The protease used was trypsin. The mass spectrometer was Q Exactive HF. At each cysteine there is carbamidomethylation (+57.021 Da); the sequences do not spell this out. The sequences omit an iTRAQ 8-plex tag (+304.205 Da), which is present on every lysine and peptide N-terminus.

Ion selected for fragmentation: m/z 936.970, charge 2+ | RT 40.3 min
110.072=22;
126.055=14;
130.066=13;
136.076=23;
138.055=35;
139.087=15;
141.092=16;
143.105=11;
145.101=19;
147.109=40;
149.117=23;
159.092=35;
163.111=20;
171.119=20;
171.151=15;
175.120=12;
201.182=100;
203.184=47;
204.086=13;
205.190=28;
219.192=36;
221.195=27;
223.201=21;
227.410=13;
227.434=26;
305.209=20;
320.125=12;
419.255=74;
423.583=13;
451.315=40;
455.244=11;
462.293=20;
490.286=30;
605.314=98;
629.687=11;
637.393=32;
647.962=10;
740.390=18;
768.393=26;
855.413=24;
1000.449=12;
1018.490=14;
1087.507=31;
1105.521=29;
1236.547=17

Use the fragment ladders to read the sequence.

Charge 2+ and m/z 936.970 put the neutral mass of the precursor at 1871.925 Da.

b fragments, read from the N-terminus, starting with one proton (1.007):
b1 419.255: +418.248 = N with the terminal +304.21
b2 490.286: +71.031 = A
b3 605.314: +115.028 = D
b4 768.393: +163.079 = Y
b5 855.413: +87.020 = S
b6 1018.490: +163.077 = Y
b7 1105.521: +87.031 = S
b8 1236.547: +131.026 = M
Final b -> MH+ less water: 618.38 = maybe K(+304.21) + W; order not shown

What the steps support is NADYSYSM[gap 618.38]; they leave the rest open.

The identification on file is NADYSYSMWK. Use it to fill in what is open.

618.38 = WK[iTRAQ8plex] (calculated 618.380)
Peptide mass: 1871.934 Da (calculated).

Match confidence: almost certain
Ion assignments: 136.076 [imm Y], 159.092 [imm W], 419.255 [b1], 451.315 [y1], 462.293 [a2], 490.286 [b2], 605.314 [b3], 637.393 [y2], 740.390 [a4], 768.393 [b4], 855.413 [b5], 1000.449 [b6-H2O], 1018.490 [b6], 1087.507 [b7-H2O], 1105.521 [b7], 1236.547 [b8]